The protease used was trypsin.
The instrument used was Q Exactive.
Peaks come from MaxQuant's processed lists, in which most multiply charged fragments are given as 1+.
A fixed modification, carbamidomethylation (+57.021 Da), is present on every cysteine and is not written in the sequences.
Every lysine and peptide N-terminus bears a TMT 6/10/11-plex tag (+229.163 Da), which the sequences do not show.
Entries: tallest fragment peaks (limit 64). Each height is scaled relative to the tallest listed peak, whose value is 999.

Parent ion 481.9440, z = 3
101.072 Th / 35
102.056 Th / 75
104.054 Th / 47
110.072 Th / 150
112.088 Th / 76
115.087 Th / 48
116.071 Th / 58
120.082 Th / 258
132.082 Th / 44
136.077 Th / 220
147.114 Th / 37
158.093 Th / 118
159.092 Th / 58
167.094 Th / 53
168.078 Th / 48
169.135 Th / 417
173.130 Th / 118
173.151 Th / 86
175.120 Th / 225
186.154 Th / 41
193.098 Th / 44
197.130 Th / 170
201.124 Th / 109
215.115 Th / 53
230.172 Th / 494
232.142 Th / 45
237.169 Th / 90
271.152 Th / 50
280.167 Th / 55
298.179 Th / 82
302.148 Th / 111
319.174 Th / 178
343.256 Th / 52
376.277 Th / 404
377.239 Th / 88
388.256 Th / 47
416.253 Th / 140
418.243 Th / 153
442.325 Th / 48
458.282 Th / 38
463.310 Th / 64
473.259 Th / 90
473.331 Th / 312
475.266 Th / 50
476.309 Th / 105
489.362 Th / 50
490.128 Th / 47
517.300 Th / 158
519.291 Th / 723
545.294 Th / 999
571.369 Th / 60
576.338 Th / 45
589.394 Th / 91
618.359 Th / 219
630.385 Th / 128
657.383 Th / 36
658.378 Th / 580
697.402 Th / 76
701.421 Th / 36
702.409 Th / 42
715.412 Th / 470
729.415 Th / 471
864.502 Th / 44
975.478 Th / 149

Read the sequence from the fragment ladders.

Since the precursor at m/z 481.9440 has charge 3+, its neutral mass is 1442.810 Da.

y ladder, starting at 19.018 for water plus a proton, read from the C-terminus:
y1 175.120: +156.102 = R
y2 232.142: +57.022 = G
y3 319.174: +87.032 = S
y4 418.243: +99.069 = V
y5 519.291: +101.048 = T
y6 618.359: +99.068 = V
y7 715.412: +97.053 = P
Last y -> MH+ (whole peptide): 728.41 = residues left unassigned

From the N-terminus, the b series, with one proton (1.007) as its origin:
b1 416.253: +415.246 = W with the terminal +229.16
b2 545.294: +129.041 = E
b3 658.378: +113.084 = L/I
b4 729.415: +71.037 = A

Spectrum assigned to WEIAPVTVSGR (calc. 1442.808 Da). The mass differences alone cannot distinguish L from I.

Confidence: very strong, 99%
Matched peaks: 102.056 imm. E, 112.088 imm. R-NH3, 158.093 y1-NH3, 159.092 imm. W, 169.135 int PV-CO, 173.130 int VT-CO, 175.120 y1, 197.130 int PV, 201.124 int VT, 215.115 y2-NH3, 230.172 whole tag, 232.142 y2, 280.167 int PVT-H2O, 298.179 int PVT, 302.148 y3-NH3, 319.174 y3, 388.256 a1, 416.253 b1, 418.243 y4, 517.300 a2, 519.291 y5, 545.294 b2, 618.359 y6, 630.385 a3, 658.378 b3, 697.402 y7-H2O, 701.421 a4, 715.412 y7, 729.415 b4